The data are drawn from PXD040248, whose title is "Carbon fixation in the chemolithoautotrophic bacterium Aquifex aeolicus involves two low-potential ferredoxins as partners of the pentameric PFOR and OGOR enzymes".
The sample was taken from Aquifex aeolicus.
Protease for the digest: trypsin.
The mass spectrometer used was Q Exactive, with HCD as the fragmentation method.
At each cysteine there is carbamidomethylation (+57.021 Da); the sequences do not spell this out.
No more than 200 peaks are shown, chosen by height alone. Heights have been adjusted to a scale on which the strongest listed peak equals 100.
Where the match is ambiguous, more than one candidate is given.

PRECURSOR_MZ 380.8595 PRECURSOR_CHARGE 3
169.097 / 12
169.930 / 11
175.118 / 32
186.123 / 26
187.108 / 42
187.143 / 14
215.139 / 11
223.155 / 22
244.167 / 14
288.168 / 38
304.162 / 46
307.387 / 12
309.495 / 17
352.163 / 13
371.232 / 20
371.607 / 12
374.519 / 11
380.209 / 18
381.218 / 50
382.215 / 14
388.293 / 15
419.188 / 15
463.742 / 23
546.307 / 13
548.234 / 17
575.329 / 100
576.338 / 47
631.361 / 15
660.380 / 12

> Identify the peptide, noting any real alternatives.
DVHIKEDER
Match probability: 99%

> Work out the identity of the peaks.
b5-H2O: 575.329
b5-H2O iso1: 576.338
y2: 304.162
a2: 187.108
b5-H2O²⁺: 288.168
y1: 175.118
y7²⁺: 463.742
IKE internal: 371.232
y7³⁺: 309.495
y4: 548.234
y3: 419.188
b3: 352.163